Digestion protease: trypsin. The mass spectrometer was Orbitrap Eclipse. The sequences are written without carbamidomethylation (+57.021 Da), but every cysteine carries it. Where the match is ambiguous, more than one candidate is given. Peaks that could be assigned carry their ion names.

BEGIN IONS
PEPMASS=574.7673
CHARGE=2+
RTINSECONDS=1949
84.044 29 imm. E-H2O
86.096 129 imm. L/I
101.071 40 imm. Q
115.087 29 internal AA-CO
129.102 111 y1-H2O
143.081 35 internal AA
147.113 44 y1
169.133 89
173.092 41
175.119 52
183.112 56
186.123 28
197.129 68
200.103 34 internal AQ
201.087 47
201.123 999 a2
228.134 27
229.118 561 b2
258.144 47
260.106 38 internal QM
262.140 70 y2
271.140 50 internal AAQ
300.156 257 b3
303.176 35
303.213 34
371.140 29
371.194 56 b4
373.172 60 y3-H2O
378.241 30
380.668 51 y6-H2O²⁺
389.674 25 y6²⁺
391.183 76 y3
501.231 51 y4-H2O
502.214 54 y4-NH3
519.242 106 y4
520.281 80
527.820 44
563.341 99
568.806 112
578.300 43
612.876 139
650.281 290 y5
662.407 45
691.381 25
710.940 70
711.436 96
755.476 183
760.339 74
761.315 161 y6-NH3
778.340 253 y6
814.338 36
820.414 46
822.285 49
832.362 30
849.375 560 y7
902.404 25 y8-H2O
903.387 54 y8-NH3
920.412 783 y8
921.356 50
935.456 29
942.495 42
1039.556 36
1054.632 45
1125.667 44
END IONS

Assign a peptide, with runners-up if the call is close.
#1 DLAAQMQEDK (prob. 99%)

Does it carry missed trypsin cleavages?
Missed cleavages: none.